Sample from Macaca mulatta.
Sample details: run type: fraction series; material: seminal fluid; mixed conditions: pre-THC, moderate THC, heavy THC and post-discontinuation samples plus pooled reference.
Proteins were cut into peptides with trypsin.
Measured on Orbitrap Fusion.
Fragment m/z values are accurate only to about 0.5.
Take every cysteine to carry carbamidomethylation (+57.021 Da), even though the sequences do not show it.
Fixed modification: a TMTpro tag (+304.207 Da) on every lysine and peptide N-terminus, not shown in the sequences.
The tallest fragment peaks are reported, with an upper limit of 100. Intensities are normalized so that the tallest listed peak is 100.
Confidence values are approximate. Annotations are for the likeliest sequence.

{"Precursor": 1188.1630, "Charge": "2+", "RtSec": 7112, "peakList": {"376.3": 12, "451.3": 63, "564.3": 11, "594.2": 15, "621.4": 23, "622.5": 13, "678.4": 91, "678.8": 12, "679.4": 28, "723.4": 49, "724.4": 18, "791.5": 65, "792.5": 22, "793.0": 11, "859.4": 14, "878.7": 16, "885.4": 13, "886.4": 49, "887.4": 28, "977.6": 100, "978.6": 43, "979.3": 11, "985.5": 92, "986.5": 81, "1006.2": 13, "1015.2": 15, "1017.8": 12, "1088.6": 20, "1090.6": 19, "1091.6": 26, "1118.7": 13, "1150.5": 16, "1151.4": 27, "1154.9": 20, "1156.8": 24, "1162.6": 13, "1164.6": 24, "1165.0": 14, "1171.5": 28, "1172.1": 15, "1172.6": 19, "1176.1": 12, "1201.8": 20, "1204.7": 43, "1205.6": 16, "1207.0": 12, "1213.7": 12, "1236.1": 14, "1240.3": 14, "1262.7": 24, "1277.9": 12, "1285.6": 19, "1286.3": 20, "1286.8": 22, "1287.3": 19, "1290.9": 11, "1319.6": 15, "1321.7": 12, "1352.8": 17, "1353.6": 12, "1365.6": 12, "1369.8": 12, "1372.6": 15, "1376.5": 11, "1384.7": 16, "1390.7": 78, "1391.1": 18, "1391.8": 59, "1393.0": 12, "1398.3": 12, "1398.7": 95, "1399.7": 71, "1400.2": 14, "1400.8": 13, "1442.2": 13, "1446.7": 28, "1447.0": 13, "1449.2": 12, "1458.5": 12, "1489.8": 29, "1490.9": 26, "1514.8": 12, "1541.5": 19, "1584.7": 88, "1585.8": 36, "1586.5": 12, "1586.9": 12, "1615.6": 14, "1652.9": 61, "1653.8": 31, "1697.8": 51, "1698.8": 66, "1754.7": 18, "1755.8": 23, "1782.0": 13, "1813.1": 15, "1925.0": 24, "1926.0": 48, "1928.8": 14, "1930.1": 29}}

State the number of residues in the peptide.
It contains 16 residues.

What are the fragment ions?
* 977.6 = y6
* 1398.7 = b10
* 985.5 = b6
* 678.4 = y4
* 1584.7 = b11
* 1390.7 = y10
* 1399.7 = b10 M+1
* 1698.8 = b12 M+1
* 791.5 = y5
* 451.3 = y1
* 1652.9 = y12
* 1697.8 = b12
* 723.4 = b4
* 886.4 = b5
* 1204.7 = y8
* 978.6 = y6 M+1
* 1585.8 = b11 M+1
* 1653.8 = y12 M+1
* 1489.8 = y11
* 887.4 = b5 M+1
* 1171.5 = b8
* 1490.9 = y11 M+1
* 1925.0 = b15
* 1755.8 = b13 M+1
* 621.4 = y3
* 792.5 = y5 M+1
* 1090.6 = y7
* 1285.6 = b9
* 724.4 = b4 M+1
* 1754.7 = b13
* 1205.6 = y8 M+1
* 594.2 = b3
* 1782.0 = y13
* 376.3 = b1
* 564.3 = y2

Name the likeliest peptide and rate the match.
1. AAFEYVGENIWLGGIK (confidence 99%)

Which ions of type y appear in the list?
y1, y2, y3, y4, y5, y6, y7, y8, y10, y11, y12 and y13.

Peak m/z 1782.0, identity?
It is y13 at m/z 1782.0: the last 13 residues (EYVGENIWLGGIK), charge 1+.

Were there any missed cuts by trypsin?
It has none.

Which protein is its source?
GLIPR1 like 1 (GLIPR1L1, F7BL97), residues 89 to 104.